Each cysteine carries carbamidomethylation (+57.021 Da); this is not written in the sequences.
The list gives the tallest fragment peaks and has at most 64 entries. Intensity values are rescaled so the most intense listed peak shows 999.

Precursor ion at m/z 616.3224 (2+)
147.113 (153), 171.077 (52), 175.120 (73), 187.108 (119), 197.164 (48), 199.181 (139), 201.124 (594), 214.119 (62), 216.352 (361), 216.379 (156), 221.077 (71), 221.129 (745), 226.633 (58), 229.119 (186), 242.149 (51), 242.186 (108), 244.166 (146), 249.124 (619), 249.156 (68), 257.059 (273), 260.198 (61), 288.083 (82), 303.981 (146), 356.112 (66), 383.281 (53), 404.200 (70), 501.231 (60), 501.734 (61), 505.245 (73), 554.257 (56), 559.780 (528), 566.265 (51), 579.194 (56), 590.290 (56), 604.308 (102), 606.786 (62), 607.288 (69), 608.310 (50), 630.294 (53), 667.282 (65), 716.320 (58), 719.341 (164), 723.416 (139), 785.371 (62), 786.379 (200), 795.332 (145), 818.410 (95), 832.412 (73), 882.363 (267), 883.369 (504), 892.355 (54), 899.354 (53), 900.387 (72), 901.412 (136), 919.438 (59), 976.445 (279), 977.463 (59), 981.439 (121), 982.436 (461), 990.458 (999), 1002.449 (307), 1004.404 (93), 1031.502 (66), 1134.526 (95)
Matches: {"IKGDVDVTCPK": "firm"}
Calculated mass: 1230.6278 Da; Cleavages seen: 9 of 10; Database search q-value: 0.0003; Organism: Bos taurus; Residues whose order the peaks leave open: G3-D4
Marked peaks:
147.113 → y1
242.186 → b2
244.166 → y2
404.200 → y3
505.245 → y4
559.780 → y10^2
604.308 → y5
719.341 → y6
818.410 → y7
990.458 → y9

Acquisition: The specimen is from Bos taurus. The sample: material: testes parenchyma. Protein cleavage by trypsin. The mass spectrometer used was Q Exactive, with HCD as the fragmentation method.